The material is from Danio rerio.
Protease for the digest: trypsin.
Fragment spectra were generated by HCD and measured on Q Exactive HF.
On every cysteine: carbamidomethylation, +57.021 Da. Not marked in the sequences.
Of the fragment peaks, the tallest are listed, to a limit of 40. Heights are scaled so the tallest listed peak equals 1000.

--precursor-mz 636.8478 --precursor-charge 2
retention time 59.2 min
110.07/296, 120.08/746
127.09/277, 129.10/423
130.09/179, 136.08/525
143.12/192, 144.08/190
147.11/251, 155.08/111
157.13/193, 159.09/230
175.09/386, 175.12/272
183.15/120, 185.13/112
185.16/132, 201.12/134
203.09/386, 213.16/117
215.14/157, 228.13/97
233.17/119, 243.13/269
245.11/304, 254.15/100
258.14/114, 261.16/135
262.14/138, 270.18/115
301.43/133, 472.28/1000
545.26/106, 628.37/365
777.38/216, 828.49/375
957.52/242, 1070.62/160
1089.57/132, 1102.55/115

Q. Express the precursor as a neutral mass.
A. 1271.681 Da, i.e. (m/z − 1.00728) × 2.

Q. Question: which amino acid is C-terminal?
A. K, that is, lysine.

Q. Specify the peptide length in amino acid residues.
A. The peptide has 12 residues.

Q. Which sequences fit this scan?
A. AMLESIGVPLDK (prob. 99%)

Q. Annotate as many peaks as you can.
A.
472.28 y4
129.10 y1-H2O
175.09 a2
203.09 b2
828.49 y8
628.37 y6
245.11 y2-NH3
147.11 y1
957.52 y9
130.09 y1-NH3
1070.62 y10
262.14 y2
270.18 IGV internal
258.14 SIG internal
254.15 GVP internal